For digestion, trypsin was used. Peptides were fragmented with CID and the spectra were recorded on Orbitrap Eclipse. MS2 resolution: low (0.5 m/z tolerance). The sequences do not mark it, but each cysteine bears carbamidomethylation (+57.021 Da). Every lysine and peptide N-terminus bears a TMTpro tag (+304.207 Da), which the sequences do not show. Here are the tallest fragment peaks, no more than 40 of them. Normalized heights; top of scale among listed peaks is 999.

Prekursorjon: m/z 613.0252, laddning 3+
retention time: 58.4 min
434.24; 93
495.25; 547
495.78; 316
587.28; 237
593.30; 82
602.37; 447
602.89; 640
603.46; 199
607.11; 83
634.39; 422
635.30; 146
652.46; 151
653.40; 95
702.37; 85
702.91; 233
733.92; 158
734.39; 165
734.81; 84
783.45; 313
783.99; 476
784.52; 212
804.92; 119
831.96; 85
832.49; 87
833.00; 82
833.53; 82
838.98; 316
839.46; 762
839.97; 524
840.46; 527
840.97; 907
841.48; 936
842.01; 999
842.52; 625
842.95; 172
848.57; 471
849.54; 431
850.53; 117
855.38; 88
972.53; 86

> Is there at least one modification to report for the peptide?
No, none to report.

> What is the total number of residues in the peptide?
15 residues long.

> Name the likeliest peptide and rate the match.
EAEAAGRPVPALVPR
Chance of being right: 0.99
Other candidates: none close

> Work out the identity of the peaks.
- 434.24: b1
- 495.25: b7²⁺
- 593.30: b9²⁺
- 602.37: y12²⁺
- 607.11: prec-H2O³⁺
- 634.39: b3
- 635.30: b3 isotope
- 652.46: y6
- 702.91: y14²⁺
- 733.92: b12²⁺
- 783.45: b13²⁺
- 831.96: b14²⁺
- 848.57: y8

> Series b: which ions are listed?
b1, b3, b7, b9, b12, b13 and b14.